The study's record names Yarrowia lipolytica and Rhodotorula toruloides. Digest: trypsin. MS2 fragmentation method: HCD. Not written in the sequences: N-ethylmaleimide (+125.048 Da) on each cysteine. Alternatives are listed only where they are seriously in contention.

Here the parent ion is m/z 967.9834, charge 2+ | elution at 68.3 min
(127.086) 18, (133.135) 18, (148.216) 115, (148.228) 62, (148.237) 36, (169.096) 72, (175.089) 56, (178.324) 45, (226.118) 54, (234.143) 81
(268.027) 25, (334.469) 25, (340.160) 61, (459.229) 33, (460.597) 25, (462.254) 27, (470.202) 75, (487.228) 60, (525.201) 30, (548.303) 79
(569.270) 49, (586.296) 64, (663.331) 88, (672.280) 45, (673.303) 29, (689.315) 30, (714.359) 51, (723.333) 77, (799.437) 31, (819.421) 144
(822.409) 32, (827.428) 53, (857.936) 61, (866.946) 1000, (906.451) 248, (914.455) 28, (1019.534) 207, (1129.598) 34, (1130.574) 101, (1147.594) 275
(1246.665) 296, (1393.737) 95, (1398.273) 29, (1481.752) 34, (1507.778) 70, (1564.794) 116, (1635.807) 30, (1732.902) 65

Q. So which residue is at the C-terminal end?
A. Lysine, written K.

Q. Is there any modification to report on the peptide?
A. No.

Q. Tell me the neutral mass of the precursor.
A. 1933.952 Da, the result of (m/z minus 1.00728) times 2.

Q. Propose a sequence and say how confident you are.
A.
1. AMPAGNFVQLSGVDNSISK - 99%

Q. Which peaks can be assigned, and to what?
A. 866.946 [y17^2], 1246.665 [y12], 1147.594 [y11], 906.451 [y9], 1019.534 [y10], 819.421 [y8], 1564.794 [y15], 1130.574 [y11-17], 1393.737 [y13], 663.331 [y6], 234.143 [y2], 548.303 [y5], 169.096 [int(PA)], 1507.778 [y14], 1732.902 [y17], 586.296 [int(PAGNFV)], 857.936 [y17-18^2], 340.160 [int(PAGN)], 487.228 [int(PAGNF)], 175.089 [a2], 226.118 [int(PAG)], 672.280 [b7-17], 689.315 [b7]

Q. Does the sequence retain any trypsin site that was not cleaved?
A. None present.

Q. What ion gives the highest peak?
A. m/z 866.946 corresponds to y17^2, i.e. the last 17 residues (PAGNFVQLSGVDNSISK), charge 2+.

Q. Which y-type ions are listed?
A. y2, y5, y6, y8, y9, y10, y11, y12, y13, y14, y15 and y17.